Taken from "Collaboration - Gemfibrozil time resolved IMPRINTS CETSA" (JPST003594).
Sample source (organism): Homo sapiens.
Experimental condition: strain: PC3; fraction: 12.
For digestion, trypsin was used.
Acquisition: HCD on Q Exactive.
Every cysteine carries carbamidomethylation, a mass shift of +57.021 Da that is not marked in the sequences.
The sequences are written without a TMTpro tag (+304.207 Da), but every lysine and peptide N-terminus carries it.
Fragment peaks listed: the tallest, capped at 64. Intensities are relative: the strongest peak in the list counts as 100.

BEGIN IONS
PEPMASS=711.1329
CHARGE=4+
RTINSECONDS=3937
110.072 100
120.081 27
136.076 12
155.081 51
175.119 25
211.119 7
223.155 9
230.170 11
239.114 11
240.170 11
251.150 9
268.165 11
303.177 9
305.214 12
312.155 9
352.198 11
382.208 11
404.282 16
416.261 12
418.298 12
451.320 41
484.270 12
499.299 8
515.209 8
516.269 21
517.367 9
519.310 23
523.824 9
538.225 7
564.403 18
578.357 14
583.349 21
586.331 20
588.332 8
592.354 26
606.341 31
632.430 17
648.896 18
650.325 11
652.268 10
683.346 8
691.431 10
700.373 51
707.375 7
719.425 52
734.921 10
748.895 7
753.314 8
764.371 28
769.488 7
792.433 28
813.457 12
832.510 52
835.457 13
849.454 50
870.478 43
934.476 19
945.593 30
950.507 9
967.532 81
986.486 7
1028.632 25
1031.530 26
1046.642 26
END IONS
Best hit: VDSILLTHIGDDNLPGINSM[+15.9949]LQR
Confidence in the match: 99%
Mass error: -0.1 ppm; Intensity explained: 79%; Bonds covered: 19 of 22; Organism: Homo sapiens; Observed mass: 2840.502 Da; Order taken from the database: G10-D11, G16-I17, S19-M20
Matched peaks:
175.119	y(1)+
303.177	y(2)+
416.261	y(3)+
650.325	y(5)+
764.371	y(6)+
934.476	y(8)+
1031.530	y(9)+
516.269	y(9)++
404.282	b(1)+
519.310	b(2)+
606.341	b(3)+
719.425	b(4)+
832.510	b(5)+
945.593	b(6)+
1046.642	b(7)+
592.354	b(8)++
648.896	b(9)++
734.921	b(11)++
792.433	b(12)++
849.454	b(13)++
499.299	y(4)-CH4SO+
586.331	y(5)-CH4SO+
700.373	y(6)-CH4SO+
813.457	y(7)-CH4SO+
870.478	y(8)-CH4SO+
967.532	y(9)-CH4SO+
484.270	y(9)-CH4SO++
588.332	b(3)-H2O+
1028.632	b(7)-H2O+
583.349	b(8)-H2O++
691.431	a(4)+
155.081	int. PG
211.119	int. TH-CO
223.155	int. HI-CO
239.114	int. TH
251.150	int. HI
268.165	int. LPG
352.198	int. LTH
382.208	int. NLPG
110.072	imm. H
305.214	whole tag